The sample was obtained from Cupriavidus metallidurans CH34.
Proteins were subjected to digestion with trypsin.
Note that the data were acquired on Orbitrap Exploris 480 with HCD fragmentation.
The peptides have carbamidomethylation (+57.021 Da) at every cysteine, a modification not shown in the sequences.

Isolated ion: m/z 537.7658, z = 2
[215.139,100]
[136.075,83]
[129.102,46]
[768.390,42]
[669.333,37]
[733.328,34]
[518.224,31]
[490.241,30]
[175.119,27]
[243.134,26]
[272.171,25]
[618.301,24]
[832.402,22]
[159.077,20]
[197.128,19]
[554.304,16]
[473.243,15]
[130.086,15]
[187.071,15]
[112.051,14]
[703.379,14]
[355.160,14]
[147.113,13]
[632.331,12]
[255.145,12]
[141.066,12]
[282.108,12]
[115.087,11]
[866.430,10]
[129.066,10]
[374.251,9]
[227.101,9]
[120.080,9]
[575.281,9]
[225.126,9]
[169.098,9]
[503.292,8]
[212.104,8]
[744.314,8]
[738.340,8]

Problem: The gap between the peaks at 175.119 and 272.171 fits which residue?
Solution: The difference is 97.052, which corresponds to proline (P), residue mass 97.053.

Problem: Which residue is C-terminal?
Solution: Arginine, R.

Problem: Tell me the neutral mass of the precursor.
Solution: 1073.517 Da = 2 × (m/z − 1.00728).

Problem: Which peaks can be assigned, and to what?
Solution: [(175.119, "y1"), (215.139, "a2"), (225.126, "b2-H2O"), (243.134, "b2"), (255.145, "y2-NH3"), (272.171, "y2"), (473.243, "y8²⁺"), (490.241, "y4"), (554.304, "y5-CH4SO"), (618.301, "y5"), (669.333, "y6-CH4SO"), (733.328, "y6"), (832.402, "y7")]

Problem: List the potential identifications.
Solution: EIVDQAM(+15.99)PR (99%)

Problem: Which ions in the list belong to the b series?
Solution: b2.

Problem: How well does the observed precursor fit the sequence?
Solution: Calculation gives m/z 537.7660, hence an error of -0.5 ppm.

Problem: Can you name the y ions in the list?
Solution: y1, y2, y4, y5, y6, y7 and y8.